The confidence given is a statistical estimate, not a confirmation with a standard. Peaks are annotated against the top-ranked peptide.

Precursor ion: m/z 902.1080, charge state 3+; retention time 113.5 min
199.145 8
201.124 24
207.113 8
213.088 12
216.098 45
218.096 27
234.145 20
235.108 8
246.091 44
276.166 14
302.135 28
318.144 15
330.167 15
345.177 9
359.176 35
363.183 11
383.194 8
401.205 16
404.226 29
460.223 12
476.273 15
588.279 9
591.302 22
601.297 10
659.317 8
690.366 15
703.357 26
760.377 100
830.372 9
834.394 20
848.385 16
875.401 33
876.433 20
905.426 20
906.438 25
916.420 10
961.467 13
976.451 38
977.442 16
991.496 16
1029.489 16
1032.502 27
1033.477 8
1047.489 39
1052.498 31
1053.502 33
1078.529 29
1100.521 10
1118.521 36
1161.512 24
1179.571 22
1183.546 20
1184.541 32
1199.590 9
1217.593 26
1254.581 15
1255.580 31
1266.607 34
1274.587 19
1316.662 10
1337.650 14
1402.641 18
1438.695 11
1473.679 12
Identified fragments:
  234.145 y2+
  363.183 y3+
  476.273 y4+
  591.302 y5+
  690.366 y6+
  991.496 y9+
  1078.529 y10+
  1179.571 y11+
  1337.650 y13+
  216.098 b2+
  848.385 b7+
  961.467 b8+
  1032.502 b9+
  1266.607 b11+
  1438.695 b13+
  345.177 y3-H2O+
  830.372 b7-H2O+
  302.135 internal DSV
  330.167 internal LES
  401.205 internal DSVV
Proposed sequence: SQFEQDILAYATASTSDSVVDLESK
Match confidence: probable, 90%
Elemental formula: C116H182N28O46
Cleavages seen: 15 of 24
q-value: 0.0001
Measured neutral mass: 2703.302 Da
Order not shown by the fragments: S1-Q2, F3-I7, Y10-A11, D17-V19, S24-K25
Likely co-fragmented peptide: NMITGAAQMDGAILVVAATDGPMAQTR [z=3] - b2+ 246.091, y2+ 276.166, b3+ 359.176, y3+ 404.226, b4+ 460.223, b6+ 588.279, b7+ 659.317, y6+ 703.357, y7+ 760.377, y8+ 875.401, y9+ 976.451, y10+ 1047.489, b12+ 1161.512, y12+ 1217.593, b13+ 1274.587, y13+ 1316.662

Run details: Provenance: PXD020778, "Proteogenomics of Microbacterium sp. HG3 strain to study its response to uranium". The origin of the sample is Microbacterium sp. Proteins were separated by SDS-PAGE, gel bands were excised and digested with trypsin, and peptides were analysed by nanoLC-MS/MS with a 180-min gradient on a Q Exactive HF. Peptides were produced with trypsin as the protease. Acquisition was done on Q Exactive HF.